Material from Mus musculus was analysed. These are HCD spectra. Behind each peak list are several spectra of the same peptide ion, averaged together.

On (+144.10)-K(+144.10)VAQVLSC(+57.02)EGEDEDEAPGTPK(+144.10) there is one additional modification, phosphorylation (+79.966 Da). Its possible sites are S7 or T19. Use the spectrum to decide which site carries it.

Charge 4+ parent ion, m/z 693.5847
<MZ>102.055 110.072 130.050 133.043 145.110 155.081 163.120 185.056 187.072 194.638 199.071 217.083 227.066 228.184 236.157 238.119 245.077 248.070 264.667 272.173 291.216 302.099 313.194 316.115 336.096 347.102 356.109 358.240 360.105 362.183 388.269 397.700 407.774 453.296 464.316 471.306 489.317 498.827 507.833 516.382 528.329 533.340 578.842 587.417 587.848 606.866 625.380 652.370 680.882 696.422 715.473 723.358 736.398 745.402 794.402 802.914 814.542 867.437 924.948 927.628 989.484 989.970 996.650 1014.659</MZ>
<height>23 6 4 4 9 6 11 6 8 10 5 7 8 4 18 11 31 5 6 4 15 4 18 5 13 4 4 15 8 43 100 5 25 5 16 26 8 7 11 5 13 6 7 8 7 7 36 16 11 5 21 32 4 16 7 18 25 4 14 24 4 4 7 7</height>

A fit to y5^2 at 362.183, y5 at 723.358 and b12^2 at 802.914 is obtained with T19 and not with S7. The peptide is (+144.10)-K(+144.10)VAQVLSC(+57.02)EGEDEDEAPGT(+79.97)PK(+144.10); the site is T19.

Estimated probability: 99%
Annotated peaks: 388.269 y2, 362.183 y5^2, 625.380 y5-H3PO4, 723.358 y5, 245.077 internal ED, 471.306 y3-H3PO4, 407.774 b5^2, 814.542 b5, 927.628 b6, 102.055 Imm-E, 715.473 b4, 802.914 b12^2, 236.157 y3-H3PO4^2, 313.194 y5-H3PO4^2, 745.402 b11^2, 464.316 b6^2, 652.370 b9^2, 358.240 b4^2, 291.216 y1, 924.948 b14^2, 336.096 internal PGT(+79.97), 528.329 y4-H3PO4, 680.882 b10^2, 507.833 b7^2, 194.638 y2^2, 145.110 cleaved tag, 360.105 internal DED, 187.072 internal EG, 227.066 internal ED-H2O, 587.417 b3, 217.083 internal ED-CO, 1014.659 b7, 578.842 b8-H2O^2, 498.827 b7-H2O^2, 996.650 b7-H2O, 587.848 b8^2, 794.402 y6, 264.667 y4-H3PO4^2, 155.081 internal PG, 696.422 y6-H3PO4, 516.382 b2, 397.700 y6^2, 248.070 internal SC(+57.02), 316.115 internal EGE, 867.437 b13^2, 347.102 internal C(+57.02)EG, 133.043 Imm-C(cam), 736.398 b11-H2O^2, 302.099 internal GED